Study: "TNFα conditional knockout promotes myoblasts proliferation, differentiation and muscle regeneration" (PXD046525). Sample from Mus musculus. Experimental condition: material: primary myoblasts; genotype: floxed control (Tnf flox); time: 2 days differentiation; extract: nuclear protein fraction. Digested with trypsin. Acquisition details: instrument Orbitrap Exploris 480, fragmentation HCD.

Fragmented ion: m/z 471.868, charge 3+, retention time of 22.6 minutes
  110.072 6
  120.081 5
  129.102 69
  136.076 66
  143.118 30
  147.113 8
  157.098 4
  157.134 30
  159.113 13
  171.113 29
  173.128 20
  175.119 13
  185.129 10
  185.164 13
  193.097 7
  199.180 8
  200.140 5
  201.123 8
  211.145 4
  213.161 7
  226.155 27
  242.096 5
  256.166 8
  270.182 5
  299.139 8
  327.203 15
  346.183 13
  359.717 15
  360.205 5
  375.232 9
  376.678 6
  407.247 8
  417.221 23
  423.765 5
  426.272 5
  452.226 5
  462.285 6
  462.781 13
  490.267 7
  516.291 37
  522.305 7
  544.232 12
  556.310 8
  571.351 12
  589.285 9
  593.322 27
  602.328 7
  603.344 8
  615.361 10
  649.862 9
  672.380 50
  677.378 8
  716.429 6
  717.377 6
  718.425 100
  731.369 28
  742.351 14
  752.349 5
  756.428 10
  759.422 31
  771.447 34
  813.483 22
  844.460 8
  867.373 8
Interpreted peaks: 175.12 (y1+ +R); 452.23 (y3+ +NY); 589.29 (y4+ +H); 752.35 (y5+ +Y); 376.68 (y5++); 867.37 (y6+ +D); 544.23 (y8++ +GY); 299.14 (a2+); 110.07 (imm. H); 136.08 (imm. Y)
Best candidate: YYGYDYHNYR [strong, 90%]
Molecular formula: C67H80N16O19
Monoisotopic mass: 1412.5786 Da
Explained intensity: 14%
Order taken from the database: G3-Y4, N8-Y9